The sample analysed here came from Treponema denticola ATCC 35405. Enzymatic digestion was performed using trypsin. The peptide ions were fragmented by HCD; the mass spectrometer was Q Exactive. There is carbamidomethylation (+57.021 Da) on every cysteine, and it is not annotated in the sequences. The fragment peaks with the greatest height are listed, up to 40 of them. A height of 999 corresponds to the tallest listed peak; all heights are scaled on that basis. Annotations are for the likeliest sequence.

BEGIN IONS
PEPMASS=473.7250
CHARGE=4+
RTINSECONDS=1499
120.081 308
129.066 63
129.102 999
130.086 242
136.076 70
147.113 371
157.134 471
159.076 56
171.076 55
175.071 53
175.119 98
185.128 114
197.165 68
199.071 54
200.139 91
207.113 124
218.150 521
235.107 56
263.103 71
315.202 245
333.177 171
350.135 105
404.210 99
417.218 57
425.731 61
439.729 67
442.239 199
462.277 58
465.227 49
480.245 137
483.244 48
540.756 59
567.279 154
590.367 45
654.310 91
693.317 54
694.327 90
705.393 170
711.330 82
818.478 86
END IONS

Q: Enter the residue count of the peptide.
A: Residues: 19.

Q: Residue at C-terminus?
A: K, lysine.

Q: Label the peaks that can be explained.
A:
120.081	imm. F
129.066	int. GA
129.102	y(1)-H2O
130.086	y(1)-NH3
147.113	y(1)
157.134	a(2)
159.076	int. AS
175.071	int. SS
185.128	b(2)
200.139	y(2)-H2O
207.113	int. SF-CO
218.150	y(2)
235.107	int. SF
263.103	int. FD
333.177	y(3)
350.135	int. SFD
404.210	b(8) 2+
439.729	b(9) 2+
480.245	y(4)
483.244	b(10) 2+
540.756	b(11) 2+
567.279	y(5)
654.310	y(6)
693.317	y(7)-H2O
711.330	y(7)

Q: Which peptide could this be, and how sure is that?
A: ALKEHGNGASDTGSSFDAK 99%

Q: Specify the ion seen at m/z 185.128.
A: It is b(2) at m/z 185.128: the first 2 residues (AL), charge 1+.

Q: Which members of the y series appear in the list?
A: y1, y2, y3, y4, y5, y6 and y7.